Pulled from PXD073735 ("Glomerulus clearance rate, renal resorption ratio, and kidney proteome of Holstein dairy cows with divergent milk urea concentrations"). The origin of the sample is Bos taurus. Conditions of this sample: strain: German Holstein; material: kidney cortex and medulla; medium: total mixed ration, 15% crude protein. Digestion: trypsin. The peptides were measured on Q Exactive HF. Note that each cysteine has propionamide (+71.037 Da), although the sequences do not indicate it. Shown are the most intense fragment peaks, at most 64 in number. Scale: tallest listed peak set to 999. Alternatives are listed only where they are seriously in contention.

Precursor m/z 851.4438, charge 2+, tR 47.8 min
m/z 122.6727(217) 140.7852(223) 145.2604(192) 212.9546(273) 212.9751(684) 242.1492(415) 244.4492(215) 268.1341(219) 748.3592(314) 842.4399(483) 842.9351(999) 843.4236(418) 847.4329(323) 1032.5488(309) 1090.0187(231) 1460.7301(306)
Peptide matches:
#1 QILDEAGKVGELCAGK, probability 90%
Molecular formula: C72H124N20O25S
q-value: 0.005
Peak assignments:
m/z 122.6727(217)(?) 140.7852(223)(?) 145.2604(192)(?) 212.9546(273)(?) 212.9751(684)(?) 242.1492(415)(b2) 244.4492(215)(?) 268.1341(219)(?) 748.3592(314)(y7) 842.4399(483)(parent-H2O 2+) 842.9351(999)(parent-NH3 2+) 843.4236(418)(?) 847.4329(323)(y8) 1032.5488(309)(y10) 1090.0187(231)(?) 1460.7301(306)(y14)